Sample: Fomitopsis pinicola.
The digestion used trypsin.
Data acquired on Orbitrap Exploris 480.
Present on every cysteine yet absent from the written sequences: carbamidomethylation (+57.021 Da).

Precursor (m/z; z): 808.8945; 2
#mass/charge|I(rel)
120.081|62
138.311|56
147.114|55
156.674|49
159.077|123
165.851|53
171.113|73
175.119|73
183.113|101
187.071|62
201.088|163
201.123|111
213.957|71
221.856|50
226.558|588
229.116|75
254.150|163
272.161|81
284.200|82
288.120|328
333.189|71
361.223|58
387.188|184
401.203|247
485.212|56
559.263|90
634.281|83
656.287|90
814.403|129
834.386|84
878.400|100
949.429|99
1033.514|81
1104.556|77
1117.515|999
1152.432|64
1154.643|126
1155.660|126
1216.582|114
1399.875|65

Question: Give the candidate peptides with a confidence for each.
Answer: ISAEVPADSLGDEWK
Assignment confidence: 99%

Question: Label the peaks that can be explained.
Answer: y10 (1117.515); internal SAE (288.120); b4 (401.203); internal SAEV (387.188); internal AE (201.088); b3-H2O (254.150); internal SA (159.077); y11 (1216.582); b2 (201.123); b2-H2O (183.113); y8 (949.429); y10 2+ (559.263); y7 (834.386); y5 (634.281); b3 (272.161); internal EV (229.116); internal LG (171.113); y2 (333.189); internal AD (187.071); y1 (147.114)

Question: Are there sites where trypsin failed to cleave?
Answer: Missed cleavages: none.